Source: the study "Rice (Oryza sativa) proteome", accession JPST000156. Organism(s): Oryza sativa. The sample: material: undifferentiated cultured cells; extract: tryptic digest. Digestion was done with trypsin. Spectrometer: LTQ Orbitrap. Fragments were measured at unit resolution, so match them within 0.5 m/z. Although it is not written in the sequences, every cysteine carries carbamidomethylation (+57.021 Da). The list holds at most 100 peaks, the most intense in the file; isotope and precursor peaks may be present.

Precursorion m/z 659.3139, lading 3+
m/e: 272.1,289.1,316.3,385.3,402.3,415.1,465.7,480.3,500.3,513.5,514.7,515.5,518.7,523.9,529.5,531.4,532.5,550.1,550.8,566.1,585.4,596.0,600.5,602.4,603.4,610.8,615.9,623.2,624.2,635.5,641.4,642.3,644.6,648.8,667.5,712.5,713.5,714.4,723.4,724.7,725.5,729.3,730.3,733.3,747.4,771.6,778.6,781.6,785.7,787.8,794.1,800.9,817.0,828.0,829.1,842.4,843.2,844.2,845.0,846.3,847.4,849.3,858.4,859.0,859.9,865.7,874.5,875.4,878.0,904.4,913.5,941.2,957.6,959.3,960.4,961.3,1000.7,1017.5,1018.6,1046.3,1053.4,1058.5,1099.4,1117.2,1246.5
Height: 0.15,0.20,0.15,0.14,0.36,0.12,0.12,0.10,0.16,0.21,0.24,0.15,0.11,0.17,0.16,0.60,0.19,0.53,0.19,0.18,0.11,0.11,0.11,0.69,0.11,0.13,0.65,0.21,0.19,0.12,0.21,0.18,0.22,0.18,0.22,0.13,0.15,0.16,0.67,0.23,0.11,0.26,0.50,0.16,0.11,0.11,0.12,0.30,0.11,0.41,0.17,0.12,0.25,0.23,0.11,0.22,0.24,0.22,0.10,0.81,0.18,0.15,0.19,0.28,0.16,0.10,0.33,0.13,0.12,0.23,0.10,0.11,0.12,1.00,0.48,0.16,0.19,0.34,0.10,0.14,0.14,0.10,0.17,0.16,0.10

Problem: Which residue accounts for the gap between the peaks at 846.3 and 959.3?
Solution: The residue mass of leucine or isoleucine (L/I) is 113.1, which matches the gap of 113.0.

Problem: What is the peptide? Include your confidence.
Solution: MEELDDIISAEQAELNR, probability 0.99

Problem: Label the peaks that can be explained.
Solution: 289.1 (y2) | 402.3 (y3) | 531.4 (y4) | 602.4 (y5) | 730.3 (y6) | 465.7 (y8^2) | 1017.5 (y9) | 566.1 (y10^2) | 794.1 (y14^2) | 858.4 (y15^2) | 733.3 (b6) | 846.3 (b7) | 959.3 (b8) | 480.3 (b8^2) | 523.9 (b9^2) | 1246.5 (b11) | 723.4 (b13^2) | 787.8 (b14^2) | 385.3 (y3-NH3) | 842.4 (y7-NH3) | 532.5 (y4 M+1) | 603.4 (y5 M+1) | 847.4 (b7 M+1) | 960.4 (b8 M+1) | 1018.6 (y9 M+1)

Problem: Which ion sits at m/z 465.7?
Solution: The ion y8^2 gives the peak at m/z 465.7; it corresponds to the last 8 residues (AEQAELNR), charge 2+.

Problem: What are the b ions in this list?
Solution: b6, b7, b8, b9, b11, b13 and b14.

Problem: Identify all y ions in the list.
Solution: y2, y3, y4, y5, y6, y8, y9, y10, y14 and y15.